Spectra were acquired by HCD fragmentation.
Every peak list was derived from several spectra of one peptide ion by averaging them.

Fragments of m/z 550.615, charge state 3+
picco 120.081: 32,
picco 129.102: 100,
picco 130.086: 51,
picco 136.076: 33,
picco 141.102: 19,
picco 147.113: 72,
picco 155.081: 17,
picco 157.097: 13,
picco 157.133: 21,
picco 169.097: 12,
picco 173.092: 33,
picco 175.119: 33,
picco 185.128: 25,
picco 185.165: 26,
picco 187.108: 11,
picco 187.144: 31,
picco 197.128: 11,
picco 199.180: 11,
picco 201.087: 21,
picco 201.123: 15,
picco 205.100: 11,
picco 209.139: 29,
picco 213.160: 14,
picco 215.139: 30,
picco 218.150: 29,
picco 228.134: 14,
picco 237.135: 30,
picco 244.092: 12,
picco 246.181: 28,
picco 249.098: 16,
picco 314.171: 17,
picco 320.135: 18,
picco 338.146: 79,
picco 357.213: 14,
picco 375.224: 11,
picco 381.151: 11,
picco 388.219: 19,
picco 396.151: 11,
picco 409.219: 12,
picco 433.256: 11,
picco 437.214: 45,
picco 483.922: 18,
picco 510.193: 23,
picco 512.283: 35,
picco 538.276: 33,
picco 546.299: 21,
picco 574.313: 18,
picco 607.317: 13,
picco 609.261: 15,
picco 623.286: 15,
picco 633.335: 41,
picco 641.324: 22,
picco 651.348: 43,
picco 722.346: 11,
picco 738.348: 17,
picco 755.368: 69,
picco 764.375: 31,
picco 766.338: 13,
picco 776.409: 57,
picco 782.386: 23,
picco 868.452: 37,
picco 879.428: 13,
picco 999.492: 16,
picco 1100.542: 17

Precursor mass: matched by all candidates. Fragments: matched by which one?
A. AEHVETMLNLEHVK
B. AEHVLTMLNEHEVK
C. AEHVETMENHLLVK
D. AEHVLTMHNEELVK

Best fit: B
In terms of matched b and y ions, the counts are 7 for A, 15 for B, 6 for C and 11 for D.

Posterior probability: 0.99
Identified fragments: 129.10 y1-H2O, 338.15 b3, 147.11 y1, 755.37 y6, 130.09 y1-NH3, 437.21 b4, 651.35 b6, 633.34 b6-H2O, 868.45 y7, 512.28 y4, 173.09 a2, 187.14 int(LT-CO), 764.38 b7-H2O, 215.14 int(LT), 237.14 int(HV), 209.14 int(HV-CO), 246.18 y2, 185.17 int(VL-CO), 510.19 int(NEHE), 782.39 b7, 641.32 y5, 201.09 b2, 320.14 b3-H2O, 483.92 y12³⁺, 738.35 y6-NH3, 1100.54 y9, 999.49 y8, 213.16 int(VL), 357.21 y3-H2O, 228.13 int(LN), 607.32 y10²⁺, 409.22 a4, 244.09 int(NE), 197.13 int(LT-H2O), 375.22 y3, 396.15 int(EHE), 381.15 int(NEH)